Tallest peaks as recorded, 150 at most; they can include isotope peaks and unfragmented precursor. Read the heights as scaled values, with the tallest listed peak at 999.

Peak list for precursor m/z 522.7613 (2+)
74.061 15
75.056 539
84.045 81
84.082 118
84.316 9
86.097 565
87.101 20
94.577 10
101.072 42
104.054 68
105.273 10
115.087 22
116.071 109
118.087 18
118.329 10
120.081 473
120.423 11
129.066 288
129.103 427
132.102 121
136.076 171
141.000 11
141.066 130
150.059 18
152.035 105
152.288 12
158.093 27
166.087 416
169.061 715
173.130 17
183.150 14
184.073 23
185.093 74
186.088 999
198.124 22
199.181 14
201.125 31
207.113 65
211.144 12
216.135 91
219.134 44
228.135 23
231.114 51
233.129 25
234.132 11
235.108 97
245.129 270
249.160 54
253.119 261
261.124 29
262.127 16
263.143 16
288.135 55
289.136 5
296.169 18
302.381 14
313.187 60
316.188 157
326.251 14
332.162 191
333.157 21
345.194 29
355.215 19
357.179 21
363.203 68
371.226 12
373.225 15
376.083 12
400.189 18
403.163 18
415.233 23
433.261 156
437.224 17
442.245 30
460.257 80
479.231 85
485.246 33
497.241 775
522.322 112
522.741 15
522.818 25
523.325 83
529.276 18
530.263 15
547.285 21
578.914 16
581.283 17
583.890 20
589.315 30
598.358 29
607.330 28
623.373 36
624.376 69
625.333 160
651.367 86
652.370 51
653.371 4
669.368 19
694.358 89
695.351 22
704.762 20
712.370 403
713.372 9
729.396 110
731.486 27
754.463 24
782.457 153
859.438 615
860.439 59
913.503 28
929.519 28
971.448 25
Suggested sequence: GQFSKPFSF
Confidence: 99%
PTMs: none; Chemical formula: C51H69N11O13; Calculated mass: 1043.5076 Da; Precursor error: +0.4 ppm; Protein match: Nuclear pore complex protein Nup214 (NUP214, P35658); Position in protein: 1208-1216; Protein's organism: Homo sapiens; Residues whose order the peaks leave open: G1-Q2
What each peak is: 166.09: y1; 253.12: y2; 400.19: y3; 497.24: y4; 625.33: y5; 712.37: y6; 859.44: y7; 186.09: b2; 333.16: b3; 235.11: y2-H2O; 479.23: y4-H2O; 607.33: y5-H2O; 694.36: y6-H2O; 485.25: y8-H2O++; 169.06: b2-NH3; 403.16: b4-NH3; 158.09: a2; 198.12: int SK-H2O; 216.14: int SK; 245.13: int PF; 313.19: int SKP; 332.16: int PFS; 345.19: int FSK-H2O; 363.20: int FSK; 373.23: int KPF; 460.26: int FSKP; 84.05: Q-NH3 immonium; 84.08: K-NH3 immonium; 101.07: Q immonium; 120.08: F immonium; 713.37: y6 isotope; 860.44: y7 isotope

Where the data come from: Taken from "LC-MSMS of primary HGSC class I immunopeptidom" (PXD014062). The origin of the sample is Homo sapiens. Digestion enzyme: none used. Note that the instrument was Q Exactive HF.